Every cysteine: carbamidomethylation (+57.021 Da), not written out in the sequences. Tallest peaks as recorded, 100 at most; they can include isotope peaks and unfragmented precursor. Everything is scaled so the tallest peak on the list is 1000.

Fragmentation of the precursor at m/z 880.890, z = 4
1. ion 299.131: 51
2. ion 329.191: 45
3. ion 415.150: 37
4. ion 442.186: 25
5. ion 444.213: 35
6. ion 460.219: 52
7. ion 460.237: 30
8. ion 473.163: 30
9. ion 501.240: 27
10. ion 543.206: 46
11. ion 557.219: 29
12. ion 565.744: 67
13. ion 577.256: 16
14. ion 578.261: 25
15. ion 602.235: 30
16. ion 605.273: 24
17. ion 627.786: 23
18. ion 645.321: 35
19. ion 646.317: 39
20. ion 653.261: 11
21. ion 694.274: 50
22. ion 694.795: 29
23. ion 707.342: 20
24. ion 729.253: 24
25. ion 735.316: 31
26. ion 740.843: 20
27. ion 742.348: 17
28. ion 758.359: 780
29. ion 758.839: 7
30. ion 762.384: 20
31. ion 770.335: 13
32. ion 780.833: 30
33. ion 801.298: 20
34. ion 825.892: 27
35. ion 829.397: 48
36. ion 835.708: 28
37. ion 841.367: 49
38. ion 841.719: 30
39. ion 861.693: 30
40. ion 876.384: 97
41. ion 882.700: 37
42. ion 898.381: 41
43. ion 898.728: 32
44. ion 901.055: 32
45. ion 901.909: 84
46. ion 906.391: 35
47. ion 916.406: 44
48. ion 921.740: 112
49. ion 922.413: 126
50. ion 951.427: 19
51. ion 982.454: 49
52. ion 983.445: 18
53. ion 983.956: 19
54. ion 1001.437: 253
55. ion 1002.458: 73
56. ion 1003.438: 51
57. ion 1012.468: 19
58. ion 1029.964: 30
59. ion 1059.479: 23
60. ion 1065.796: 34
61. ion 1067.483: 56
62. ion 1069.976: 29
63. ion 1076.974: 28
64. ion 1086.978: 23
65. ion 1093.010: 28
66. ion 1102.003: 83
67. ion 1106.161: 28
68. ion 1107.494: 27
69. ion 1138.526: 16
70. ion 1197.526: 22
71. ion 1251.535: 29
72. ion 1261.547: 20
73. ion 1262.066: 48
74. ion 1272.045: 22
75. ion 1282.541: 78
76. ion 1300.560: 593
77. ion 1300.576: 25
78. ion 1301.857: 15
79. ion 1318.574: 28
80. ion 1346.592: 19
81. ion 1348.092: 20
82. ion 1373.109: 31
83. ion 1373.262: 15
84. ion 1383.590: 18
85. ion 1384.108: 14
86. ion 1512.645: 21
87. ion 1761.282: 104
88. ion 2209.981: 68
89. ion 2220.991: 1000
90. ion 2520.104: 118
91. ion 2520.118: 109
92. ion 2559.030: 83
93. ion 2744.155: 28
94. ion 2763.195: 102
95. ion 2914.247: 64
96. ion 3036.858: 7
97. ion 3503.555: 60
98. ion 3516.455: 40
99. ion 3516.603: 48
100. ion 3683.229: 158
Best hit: SENQLGSLGDTTAMGNRLCCGGTWSCPSTFQK - 45%; else PGAFGLRCDHCQRGQWGFPNCRPCVCNGR isolated at M+1 - 15%; else something unlisted - 40%
Peak annotations, taking the likeliest candidate:
* 829.397 = b(8)
* 876.384 = prec-H2O(4+)
* 983.445 = b(10)-H2O
* 1001.437 = b(10)
* 1003.438 = b(19)(2+)
* 1029.964 = y(17)(2+)
* 1251.535 = y(22)-H2O(2+)
* 1318.574 = b(25)-H2O(2+)
* 1346.592 = y(24)(2+)
* 2520.104 = y(22)

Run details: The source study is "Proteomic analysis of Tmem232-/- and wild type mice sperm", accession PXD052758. The sample material stems from Mus musculus. Recorded for this sample: material: sperm from caudal epididymis; time: 8 weeks old; multiplexed genotypes: Tmem232 knockout and wild type. Digestion of the proteins employed trypsin. Measured on timsTOF Pro. Charge deconvolution was applied to those fragments whose charge was readable.